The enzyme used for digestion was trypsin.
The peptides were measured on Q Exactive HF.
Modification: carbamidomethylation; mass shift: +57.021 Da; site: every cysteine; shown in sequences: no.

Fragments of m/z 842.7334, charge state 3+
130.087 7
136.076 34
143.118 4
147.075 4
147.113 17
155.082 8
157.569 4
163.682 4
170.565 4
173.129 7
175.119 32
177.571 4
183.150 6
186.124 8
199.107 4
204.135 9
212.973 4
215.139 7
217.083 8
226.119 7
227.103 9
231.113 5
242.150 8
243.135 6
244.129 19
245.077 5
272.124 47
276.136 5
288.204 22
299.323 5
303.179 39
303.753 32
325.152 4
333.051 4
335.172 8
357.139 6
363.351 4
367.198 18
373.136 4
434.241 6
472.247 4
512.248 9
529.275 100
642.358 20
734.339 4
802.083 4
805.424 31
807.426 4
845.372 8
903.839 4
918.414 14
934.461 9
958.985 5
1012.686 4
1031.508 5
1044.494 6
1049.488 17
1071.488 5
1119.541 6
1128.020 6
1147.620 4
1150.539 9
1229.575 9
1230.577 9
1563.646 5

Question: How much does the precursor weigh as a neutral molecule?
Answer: 2525.178 Da = 3 × (m/z − 1.00728).

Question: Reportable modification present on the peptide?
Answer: No, none.

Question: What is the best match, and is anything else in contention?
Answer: DGVISVDRDSGQFTDEYLPEQR
ID confidence: very high
Also possible: none found

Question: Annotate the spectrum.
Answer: 529.28 is y4 | 272.12 is b3 | 303.18 is y2 | 136.08 is immonium Y | 175.12 is y1 | 805.42 is y6 | 642.36 is y5 | 244.13 is a3 | 367.20 is b4-H2O | 1049.49 is y8 | 1150.54 is y9 | 1230.58 is b12 M+1 | 512.25 is y4-NH3 | 934.46 is y7 | 227.10 is internal-PE | 1229.58 is b12 | 217.08 is internal-TD | 1128.02 is y19++ | 1044.49 is b10 | 245.08 is internal-DE | 1071.49 is y18++ | 276.14 is internal-QF | 472.25 is b5 | 199.11 is internal-PE-CO

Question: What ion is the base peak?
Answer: The peak at m/z 529.275 comes from y4, that is, the last 4 residues (PEQR), charge 1+.

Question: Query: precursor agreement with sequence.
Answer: Compared with the calculated m/z (842.7296), the error amounts to +4.5 ppm.

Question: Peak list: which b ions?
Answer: b3, b5, b10 and b12.